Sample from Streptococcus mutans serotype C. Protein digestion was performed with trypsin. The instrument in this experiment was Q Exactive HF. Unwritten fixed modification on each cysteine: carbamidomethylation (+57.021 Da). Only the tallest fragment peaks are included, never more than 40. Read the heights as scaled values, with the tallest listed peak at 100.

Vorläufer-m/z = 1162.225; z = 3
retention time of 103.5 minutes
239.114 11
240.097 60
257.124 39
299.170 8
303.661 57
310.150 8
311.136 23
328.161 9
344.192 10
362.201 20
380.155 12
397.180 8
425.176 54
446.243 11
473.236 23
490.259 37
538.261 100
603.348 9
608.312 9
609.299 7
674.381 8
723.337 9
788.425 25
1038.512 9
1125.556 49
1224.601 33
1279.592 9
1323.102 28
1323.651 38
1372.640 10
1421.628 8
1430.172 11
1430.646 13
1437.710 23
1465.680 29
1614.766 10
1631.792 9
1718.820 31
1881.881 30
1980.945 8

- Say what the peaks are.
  {"b2-H2O": 239.114, "b2-NH3": 240.097, "b2": 257.124, "internal-ANL": 299.170, "b3-H2O": 310.150, "b3-NH3": 311.136, "b3": 328.161, "y3-H2O": 344.192, "y3": 362.201, "b4-NH3": 425.176, "y4-NH3": 473.236, "y4": 490.259, "b5-NH3": 538.261, "y5": 603.348, "b6-H2O": 608.312, "b6-NH3": 609.299, "y6": 674.381, "b7-H2O": 723.337, "y7": 788.425, "y9": 1038.512, "y10": 1125.556, "y11": 1224.601, "y23++": 1279.592, "y24++": 1323.102, "y25++": 1372.640, "y26-NH3++": 1421.628, "y26++": 1430.172, "y13": 1437.710, "y27++": 1465.680, "y30++": 1614.766, "y15": 1631.792, "y16": 1718.820, "y17": 1881.881, "y18": 1980.945}

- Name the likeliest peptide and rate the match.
  QQANLADVSGYVEEVYSGHNVVSSYNAIQQSK 0.99

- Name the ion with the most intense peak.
  The ion b5-NH3 accounts for m/z 538.261: the first 5 residues (QQANL), charge 1+ after loss of ammonia.

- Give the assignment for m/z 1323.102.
  m/z 1323.102: y24++, the last 24 residues (SGYVEEVYSGHNVVSSYNAIQQSK), charge 2+.

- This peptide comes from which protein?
  ABC transporter ATP-binding protein (IGS65_003580, A0AAX1K4F0), residues 196 to 227.

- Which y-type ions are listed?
  y3, y4, y5, y6, y7, y9, y10, y11, y13, y15, y16, y17, y18, y23, y24, y25, y26, y27 and y30.